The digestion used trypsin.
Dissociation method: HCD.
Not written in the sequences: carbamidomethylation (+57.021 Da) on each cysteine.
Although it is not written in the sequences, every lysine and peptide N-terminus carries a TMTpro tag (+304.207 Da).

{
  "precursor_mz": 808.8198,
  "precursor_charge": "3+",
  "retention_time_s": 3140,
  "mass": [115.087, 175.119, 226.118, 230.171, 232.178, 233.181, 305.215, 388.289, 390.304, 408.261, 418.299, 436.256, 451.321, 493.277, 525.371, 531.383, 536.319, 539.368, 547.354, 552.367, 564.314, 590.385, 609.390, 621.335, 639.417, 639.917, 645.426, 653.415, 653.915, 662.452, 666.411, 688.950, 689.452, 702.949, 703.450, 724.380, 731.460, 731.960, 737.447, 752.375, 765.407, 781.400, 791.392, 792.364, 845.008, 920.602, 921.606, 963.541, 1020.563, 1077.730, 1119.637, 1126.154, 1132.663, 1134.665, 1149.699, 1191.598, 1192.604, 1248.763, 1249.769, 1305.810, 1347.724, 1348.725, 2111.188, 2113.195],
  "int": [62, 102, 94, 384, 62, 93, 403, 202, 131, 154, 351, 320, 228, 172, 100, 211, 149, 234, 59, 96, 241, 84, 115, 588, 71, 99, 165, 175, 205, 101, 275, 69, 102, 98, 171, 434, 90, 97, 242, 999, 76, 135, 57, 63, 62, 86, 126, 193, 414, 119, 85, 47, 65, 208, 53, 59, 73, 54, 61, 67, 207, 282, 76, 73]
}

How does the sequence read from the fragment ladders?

The neutral mass calculated from the precursor m/z 808.8198 and charge 3+ is 2423.438 Da.

y series, C-terminal end first, starting from the mass of water plus a proton (19.018):
y1 451.321: +432.303 = K(+304.21)
y2 552.367: +101.046 = T
y3 609.390: +57.023 = G
y4 666.411: +57.021 = G
y5 737.447: +71.036 = A
y7 963.541: +226.094 = a gap that could be E + P
y8 1020.563: +57.022 = G
y9 1119.637: +99.074 = V
y11 1347.724: +228.087 = a gap that could be M + P, or N + N
Last y -> MH+ (whole peptide): 1076.72 = a gap, left open

Stepping through the b ions from the N-terminus, beginning from a proton (1.007):
b1 418.299: +417.292 = L/I with the terminal +304.21
b2 531.383: +113.084 = L/I
b3 645.426: +114.043 = N
b4 1077.730: +432.304 = K(+304.21)
b6 1305.810: +228.080 = a gap that could be M + P, or N + N

The steps fix LLNK<228.080>VG<226.094>AGGTK, where a mass stands for residues that they leave open. L = Leu or Ile.

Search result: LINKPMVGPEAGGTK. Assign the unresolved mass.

- PM: calculated 228.093, observed 228.080
- PE: calculated 226.095, observed 226.094
The whole peptide comes to 2423.439 Da, against 2423.438 measured.

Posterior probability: 0.99
Assignments:
305.22 intact tag
390.30 a1
418.30 b1
451.32 y1
531.38 b2
539.37 b4^2
552.37 y2
609.39 y3
645.43 b3
653.42 b6^2
653.92 b6^2 isotope
666.41 y4
702.95 b7^2
731.46 b8^2
731.96 b8^2 isotope
737.45 y5
963.54 y7
1020.56 y8
1077.73 b4
1119.64 y9
1305.81 b6
1347.72 y11
1348.73 y11 isotope